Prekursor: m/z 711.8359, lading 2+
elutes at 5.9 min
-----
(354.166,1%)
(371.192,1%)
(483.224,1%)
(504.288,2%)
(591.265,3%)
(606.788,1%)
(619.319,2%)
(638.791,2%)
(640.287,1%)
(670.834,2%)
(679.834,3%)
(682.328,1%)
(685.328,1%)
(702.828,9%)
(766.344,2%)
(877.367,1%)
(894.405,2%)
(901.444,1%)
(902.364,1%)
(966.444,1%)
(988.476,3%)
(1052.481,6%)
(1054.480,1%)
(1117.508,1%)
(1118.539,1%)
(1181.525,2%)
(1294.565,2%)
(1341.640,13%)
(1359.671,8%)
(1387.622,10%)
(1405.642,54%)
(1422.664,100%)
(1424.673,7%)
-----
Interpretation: QLESAQM[Oxidation]DSNRK 90%
Calculated mass: 1421.6569 Da; Error: +0.2 ppm; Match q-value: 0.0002; Observed mass: 1421.657 Da; Order taken from the database: Q1-L2, S9-R11
Annotated peaks: b3-NH3+ 354.17; b3+ 371.19; y8++ 483.22; y4+ 504.29; y10++ 591.27; y5+ 619.32; b11++ 638.79; b6-NH3+ 640.29; prec-CH4SO++ 679.83; prec-H2O++ 702.83; y6+ 766.34; y7-NH3+ 877.37; y7+ 894.41; y8-CH4SO+ 901.44; b8-NH3+ 902.36; y9-CH4SO+ 988.48; y9+ 1052.48; y10+ 1181.53; prec+ 1422.66

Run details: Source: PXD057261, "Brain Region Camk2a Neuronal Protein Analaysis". Species sampled: Mus musculus. Conditions of this sample: extract: BONCAT-labelled protein enrichment (DBCO beads). Digestion of the proteins employed trypsin. MS/MS acquired on timsTOF Pro.